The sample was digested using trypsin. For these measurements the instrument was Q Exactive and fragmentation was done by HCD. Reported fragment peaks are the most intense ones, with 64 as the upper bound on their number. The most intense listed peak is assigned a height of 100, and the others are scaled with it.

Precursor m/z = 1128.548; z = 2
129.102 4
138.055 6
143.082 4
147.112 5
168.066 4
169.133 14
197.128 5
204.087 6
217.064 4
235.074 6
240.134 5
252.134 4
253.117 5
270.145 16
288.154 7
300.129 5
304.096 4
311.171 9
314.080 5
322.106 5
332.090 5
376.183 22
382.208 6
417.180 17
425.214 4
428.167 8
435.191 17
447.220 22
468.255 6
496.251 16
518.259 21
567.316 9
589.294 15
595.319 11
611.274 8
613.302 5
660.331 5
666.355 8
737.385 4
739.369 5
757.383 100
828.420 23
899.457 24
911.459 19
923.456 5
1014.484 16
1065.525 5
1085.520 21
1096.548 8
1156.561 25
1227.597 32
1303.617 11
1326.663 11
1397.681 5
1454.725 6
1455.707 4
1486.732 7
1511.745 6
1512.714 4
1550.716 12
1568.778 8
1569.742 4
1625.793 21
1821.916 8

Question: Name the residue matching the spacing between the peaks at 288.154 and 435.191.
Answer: The spacing of 147.037 matches methionine (M) with oxidation, whose residue mass is 147.035.

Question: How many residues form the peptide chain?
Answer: Length: 27 residues.

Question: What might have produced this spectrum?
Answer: LSSM(+15.99)PVGGGGAVAAADAAPAAAAGGDK
Chance of being right: 0.99
Alternatives: none close

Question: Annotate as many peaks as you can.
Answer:
129.102  y1-H2O+
143.082  int(AA)
147.112  y1+
169.133  int(PV-CO)
197.128  int(PV)
217.064  int(SM(+15.99)-H2O)
235.074  int(SM(+15.99))
240.134  int(AAP)
270.145  b3-H2O+
288.154  b3+
304.096  int(SSM(+15.99)-H2O)
311.171  int(PVGG)
322.106  int(SSM(+15.99))
376.183  y4+
382.208  int(PAAAA)
417.180  b4-H2O+
425.214  int(PVGGGG)
435.191  b4+
447.220  y5+
518.259  y6+
567.316  b6-CH4SO+
589.294  y7+
613.302  b6-H2O+
660.331  y8+
739.369  y9-H2O+
757.383  y9+
828.420  y10+
899.457  y11+
911.459  y23++
1014.484  y12+
1085.520  y13+
1096.548  precursor-CH4SO++
1156.561  y14+
1227.597  y15+
1326.663  y16+
1454.725  y18+
1511.745  y19+
1568.778  y20+
1625.793  y21+
1821.916  y23+

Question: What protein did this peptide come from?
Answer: Large ribosomal subunit protein P2 (RpLP2, P05389), residues 62 to 88; number of other genes with the same peptide: 1.

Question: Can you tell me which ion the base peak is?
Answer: Identity of m/z 757.383: y9+ - the last 9 residues (PAAAAGGDK), charge 1+.

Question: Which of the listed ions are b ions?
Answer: b3 and b4.

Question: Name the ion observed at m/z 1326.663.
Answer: Peak at m/z 1326.663, assigned y16+: the last 16 residues (VAAADAAPAAAAGGDK), charge 1+.